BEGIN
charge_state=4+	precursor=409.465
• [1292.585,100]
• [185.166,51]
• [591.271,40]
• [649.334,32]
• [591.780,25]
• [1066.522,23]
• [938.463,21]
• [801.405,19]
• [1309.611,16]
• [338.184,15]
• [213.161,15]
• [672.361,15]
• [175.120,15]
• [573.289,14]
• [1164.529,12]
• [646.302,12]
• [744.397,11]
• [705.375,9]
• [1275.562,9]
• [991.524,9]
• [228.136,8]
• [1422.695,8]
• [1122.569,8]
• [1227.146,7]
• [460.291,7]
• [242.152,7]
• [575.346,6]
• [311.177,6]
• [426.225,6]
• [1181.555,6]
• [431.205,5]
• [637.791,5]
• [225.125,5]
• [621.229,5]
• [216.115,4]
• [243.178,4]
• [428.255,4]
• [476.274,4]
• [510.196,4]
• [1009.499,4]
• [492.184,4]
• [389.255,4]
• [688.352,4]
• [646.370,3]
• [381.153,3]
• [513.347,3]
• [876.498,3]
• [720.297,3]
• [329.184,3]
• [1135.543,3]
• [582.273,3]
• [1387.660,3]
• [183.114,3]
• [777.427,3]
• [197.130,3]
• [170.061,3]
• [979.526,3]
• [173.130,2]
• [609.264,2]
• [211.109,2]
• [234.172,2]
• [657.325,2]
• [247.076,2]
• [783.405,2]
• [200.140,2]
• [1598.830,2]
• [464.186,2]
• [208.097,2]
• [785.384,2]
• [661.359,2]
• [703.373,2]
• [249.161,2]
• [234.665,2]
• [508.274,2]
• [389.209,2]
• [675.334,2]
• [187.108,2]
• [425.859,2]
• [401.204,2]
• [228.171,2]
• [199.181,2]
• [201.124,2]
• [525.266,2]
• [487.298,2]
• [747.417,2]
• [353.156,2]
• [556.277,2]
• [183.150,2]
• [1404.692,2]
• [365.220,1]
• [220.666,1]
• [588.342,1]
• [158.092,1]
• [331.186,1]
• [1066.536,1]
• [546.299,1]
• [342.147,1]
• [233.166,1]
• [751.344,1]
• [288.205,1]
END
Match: IVLQN(+0.98)GAHEVFNHR
Conf.: 0.98
PTMs: deamidation on N5
Elemental formula: C72H111N23O21
Calculated mass: 1633.8325 Da
Intensity explained: 50%
Cleavages seen: 11 of 13
Species: Homo sapiens
Order taken from the database: I1-V2, N12-H13
Explained peaks:
175.120: y(1)
426.225: y(3)
573.289: y(4)
672.361: y(5)
801.405: y(6)
401.204: y(6)^2
938.463: y(7)
1009.499: y(8)
1066.522: y(9)
1181.555: y(10)
1309.611: y(11)
1422.695: y(12)
213.161: b(2)
158.092: y(1)-17
1164.529: y(10)-17
582.273: y(10)-18^2
1292.585: y(11)-17
646.302: y(11)-18^2
1404.692: y(12)-18
185.166: a(2)
242.152: int(LQ)
381.153: int(N(+0.98)GAH)

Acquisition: Source species: Homo sapiens. Proteins were digested with trypsin. MS used: Orbitrap Exploris 480. These are deconvoluted peaks, so an ion of higher charge, the precursor included, can appear at its 1+ m/z.